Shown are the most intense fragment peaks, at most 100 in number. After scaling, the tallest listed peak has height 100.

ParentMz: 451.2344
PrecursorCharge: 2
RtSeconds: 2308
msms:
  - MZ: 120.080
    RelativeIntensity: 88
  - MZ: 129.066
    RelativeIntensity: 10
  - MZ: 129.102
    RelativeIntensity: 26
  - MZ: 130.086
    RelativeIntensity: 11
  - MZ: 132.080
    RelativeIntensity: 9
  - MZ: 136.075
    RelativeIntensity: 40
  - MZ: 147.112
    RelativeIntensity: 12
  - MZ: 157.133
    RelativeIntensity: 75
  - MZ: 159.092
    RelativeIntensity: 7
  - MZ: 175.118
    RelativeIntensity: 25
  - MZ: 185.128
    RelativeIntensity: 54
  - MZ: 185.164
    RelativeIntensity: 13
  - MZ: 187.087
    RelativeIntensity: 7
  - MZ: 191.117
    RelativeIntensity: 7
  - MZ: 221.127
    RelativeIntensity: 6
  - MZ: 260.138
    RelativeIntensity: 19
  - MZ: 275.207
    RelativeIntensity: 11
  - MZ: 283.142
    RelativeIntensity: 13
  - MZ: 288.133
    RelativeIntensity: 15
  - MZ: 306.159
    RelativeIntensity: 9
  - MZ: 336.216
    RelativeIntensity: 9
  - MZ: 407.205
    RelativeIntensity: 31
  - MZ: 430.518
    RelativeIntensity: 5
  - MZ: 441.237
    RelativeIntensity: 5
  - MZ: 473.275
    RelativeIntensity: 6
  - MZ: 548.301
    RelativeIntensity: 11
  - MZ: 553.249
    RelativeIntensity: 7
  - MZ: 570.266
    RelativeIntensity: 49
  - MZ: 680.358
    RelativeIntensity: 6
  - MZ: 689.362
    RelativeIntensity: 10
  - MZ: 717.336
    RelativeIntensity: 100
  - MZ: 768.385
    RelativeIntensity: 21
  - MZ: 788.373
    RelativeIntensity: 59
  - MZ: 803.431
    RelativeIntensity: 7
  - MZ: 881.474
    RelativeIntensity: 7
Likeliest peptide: LAFYTMR (0.99)
PTMs: none
Theoretical neutral mass: 900.4528 Da
Mass error: +1.6 ppm
Share of listed intensity explained: 67%
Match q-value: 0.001
Order not fixed by the main ion series: none
Assigned peaks:
717.336,y5
120.080,imm F
157.133,a2
788.373,y6
185.128,b2
570.266,y4
136.075,imm Y
407.205,y3
175.118,y1
306.159,y2

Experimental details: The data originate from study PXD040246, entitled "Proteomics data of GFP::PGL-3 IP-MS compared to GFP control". The sample was prepared from Caenorhabditis elegans. Conditions of this sample: material: embryos; treatment: heat stress (26 °C); extract: GFP-Trap immunoprecipitation. Proteins were cut into peptides with trypsin. MS instrument: Orbitrap Exploris 480 | fragmentation: HCD.